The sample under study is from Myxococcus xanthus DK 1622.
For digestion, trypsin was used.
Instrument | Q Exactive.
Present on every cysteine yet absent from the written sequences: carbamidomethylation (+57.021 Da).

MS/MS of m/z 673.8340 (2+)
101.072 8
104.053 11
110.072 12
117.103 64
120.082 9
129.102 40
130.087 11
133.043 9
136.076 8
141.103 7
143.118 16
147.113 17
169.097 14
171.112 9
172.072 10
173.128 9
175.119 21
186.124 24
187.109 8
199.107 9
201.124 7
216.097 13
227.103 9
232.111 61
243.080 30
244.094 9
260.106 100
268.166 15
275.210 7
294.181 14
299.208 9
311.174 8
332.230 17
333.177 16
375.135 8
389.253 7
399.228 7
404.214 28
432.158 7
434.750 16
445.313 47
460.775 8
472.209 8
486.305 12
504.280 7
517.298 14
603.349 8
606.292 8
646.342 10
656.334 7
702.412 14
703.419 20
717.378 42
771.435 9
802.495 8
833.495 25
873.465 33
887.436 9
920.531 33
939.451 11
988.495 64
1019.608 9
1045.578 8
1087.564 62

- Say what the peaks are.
  129.102 y1-H2O
130.087 y1-NH3
133.043 Imm-C(cam)
147.113 y1
232.111 a2
260.106 b2
333.177 y3
375.135 internal-CVD
404.214 y4
432.158 internal-CVDG
517.298 y5
646.342 y6
717.378 y7
873.465 y9
988.495 y10
1087.564 y11

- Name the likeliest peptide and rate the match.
  VCVDGVAEIAGEK - very strong

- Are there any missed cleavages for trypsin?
  The peptide contains none.

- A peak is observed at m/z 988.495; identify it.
  It is y10 at m/z 988.495: the last 10 residues (DGVAEIAGEK), charge 1+.

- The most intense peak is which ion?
  That peak, m/z 260.106, is b2: the first 2 residues (VC), charge 1+.